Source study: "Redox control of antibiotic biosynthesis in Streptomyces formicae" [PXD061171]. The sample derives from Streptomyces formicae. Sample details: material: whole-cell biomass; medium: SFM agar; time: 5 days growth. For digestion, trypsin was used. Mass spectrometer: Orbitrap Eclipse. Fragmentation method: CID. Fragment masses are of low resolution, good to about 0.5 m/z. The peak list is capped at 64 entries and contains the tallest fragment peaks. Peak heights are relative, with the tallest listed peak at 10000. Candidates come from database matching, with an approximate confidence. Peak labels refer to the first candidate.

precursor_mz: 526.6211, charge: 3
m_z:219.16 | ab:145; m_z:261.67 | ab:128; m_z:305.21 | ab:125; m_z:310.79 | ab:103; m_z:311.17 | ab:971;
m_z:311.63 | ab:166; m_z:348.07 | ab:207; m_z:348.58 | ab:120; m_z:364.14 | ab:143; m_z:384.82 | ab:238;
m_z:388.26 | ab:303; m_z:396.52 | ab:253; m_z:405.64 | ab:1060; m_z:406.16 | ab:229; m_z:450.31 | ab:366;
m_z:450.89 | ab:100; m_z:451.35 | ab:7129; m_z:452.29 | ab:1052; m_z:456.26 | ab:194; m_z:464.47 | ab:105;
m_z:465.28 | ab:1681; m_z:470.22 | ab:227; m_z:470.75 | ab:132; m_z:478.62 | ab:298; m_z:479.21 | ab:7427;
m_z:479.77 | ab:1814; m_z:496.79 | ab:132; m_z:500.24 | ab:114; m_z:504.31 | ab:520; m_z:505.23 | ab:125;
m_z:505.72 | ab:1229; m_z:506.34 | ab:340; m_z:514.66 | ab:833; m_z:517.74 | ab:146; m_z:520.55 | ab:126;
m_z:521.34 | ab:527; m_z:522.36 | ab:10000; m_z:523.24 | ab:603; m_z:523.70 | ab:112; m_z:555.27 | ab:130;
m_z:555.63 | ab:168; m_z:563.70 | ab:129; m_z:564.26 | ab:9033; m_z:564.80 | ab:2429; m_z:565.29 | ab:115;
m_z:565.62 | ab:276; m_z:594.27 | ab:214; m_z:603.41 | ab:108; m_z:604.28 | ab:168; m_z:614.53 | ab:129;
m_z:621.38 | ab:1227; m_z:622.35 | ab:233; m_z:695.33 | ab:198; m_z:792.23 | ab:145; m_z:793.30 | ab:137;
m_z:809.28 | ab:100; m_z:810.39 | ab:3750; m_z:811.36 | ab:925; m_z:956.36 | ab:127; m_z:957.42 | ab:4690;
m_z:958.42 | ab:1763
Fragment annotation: {"y3++": 311.17, "y4++": 384.82, "b4++": 405.64, "y1": 451.35, "y1 isotope": 452.29, "b1": 465.28, "b5-H2O++": 470.22, "b5++": 479.21, "y2-H2O": 504.31, "y2-H2O isotope": 505.23, "y2": 522.36, "y2 isotope": 523.24, "b7++": 564.26, "b2": 594.27, "y3": 621.38, "y3 isotope": 622.35, "b4": 810.39, "b4 isotope": 811.36, "b5": 957.42, "b5 isotope": 958.42}
Best hit: (+304.21)-C(+57.02)ETDFVAK(+304.21)
Posterior probability: 99%
PTMs: a TMTpro tag on the N-terminus, carbamidomethylation on C1 and a TMTpro tag on K8
Theoretical neutral mass: 1576.8416 Da
Explained intensity: 80%
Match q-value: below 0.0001
Order taken from the database: T3-D4